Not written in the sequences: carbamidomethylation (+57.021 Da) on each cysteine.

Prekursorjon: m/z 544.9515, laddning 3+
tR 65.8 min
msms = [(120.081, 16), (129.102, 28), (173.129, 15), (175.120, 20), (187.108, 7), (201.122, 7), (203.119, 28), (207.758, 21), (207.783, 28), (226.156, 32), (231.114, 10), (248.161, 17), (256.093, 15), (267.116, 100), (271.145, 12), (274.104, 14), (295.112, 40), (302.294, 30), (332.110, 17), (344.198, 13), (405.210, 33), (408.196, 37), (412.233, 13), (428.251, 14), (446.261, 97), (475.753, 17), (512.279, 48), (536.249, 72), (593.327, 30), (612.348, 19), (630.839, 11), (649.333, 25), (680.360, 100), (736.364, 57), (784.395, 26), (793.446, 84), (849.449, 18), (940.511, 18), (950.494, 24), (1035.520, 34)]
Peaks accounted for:
m/z 175.12: y1 +R
m/z 405.21: y3 +TE
m/z 536.25: y4 +M
m/z 649.33: y5 +I
m/z 736.36: y6 +S
m/z 849.45: y7 +I
m/z 1035.52: y8 +W
m/z 630.84: y10 2+ +PK
m/z 274.10: b3 +GTD
m/z 784.40: b7
m/z 256.09: b3-H2O
m/z 412.23: int PKW
m/z 612.35: int PKWIS
Proposed peptides:
1) GTDVPKWISIMTER, probability 99%
Mods: none
Molecular formula: C72H117N19O22S
Error: -0.9 ppm
Intensity explained: 29%
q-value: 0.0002
Order not fixed by the main ion series: G1-D3, P5-K6, T12-E13
Another precursor seems to contribute: M(ox)FLSFPTTK [z=2] - y2 248.16, b2 295.11, b3 408.20, y4 446.26, y5 593.33, y6 680.36, y7 793.45, y8 940.51

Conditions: The sample analysed here came from Homo sapiens. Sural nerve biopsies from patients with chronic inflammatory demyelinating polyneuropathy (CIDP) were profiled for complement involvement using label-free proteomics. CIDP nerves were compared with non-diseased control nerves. Sample conditions: material: sural nerve. The enzyme used for digestion was trypsin. Spectra were acquired by HCD fragmentation; the instrument was Q Exactive HF.